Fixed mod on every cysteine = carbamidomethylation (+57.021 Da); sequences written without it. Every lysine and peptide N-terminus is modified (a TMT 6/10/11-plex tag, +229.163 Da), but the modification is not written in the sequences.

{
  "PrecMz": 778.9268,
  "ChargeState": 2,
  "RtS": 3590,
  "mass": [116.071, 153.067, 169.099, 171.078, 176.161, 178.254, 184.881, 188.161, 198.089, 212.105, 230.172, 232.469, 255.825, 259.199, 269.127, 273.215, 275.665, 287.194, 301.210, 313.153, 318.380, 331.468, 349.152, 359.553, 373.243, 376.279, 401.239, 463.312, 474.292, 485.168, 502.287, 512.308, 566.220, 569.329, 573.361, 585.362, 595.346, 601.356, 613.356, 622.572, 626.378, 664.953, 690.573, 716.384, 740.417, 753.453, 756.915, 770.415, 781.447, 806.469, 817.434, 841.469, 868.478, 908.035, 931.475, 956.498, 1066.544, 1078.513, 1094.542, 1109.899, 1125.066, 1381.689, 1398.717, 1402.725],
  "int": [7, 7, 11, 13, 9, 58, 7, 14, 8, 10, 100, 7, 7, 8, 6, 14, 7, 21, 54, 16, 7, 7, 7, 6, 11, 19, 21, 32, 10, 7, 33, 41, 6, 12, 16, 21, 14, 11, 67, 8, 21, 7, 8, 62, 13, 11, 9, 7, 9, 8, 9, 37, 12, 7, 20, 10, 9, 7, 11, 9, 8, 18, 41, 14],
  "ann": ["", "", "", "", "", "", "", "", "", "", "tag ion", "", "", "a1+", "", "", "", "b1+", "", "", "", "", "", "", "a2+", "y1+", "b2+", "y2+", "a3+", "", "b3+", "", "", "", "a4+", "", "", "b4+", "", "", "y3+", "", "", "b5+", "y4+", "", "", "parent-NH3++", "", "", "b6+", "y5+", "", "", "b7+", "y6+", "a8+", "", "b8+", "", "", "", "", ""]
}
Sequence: GNTVDTNYSK (high)
Modified residues: only the fixed ones | Molecular formula: C61[13C]8H111N15[15N]2O23 | Monoisotopic mass: 1555.8248 Da | Error: +9.2 ppm | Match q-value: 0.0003 | Protein match: Flagellar hook capping protein (Dhaf_4125, B8FTP2) | Protein's organism: Desulfitobacterium hafniense | Neutral mass: 1555.839 Da

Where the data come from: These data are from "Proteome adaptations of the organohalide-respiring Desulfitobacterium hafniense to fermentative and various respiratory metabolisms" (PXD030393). This sample is of Desulfitobacterium hafniense DCB-2 origin. Proteins were digested with trypsin. Mass spectrometer Orbitrap Fusion Lumos, fragmentation HCD.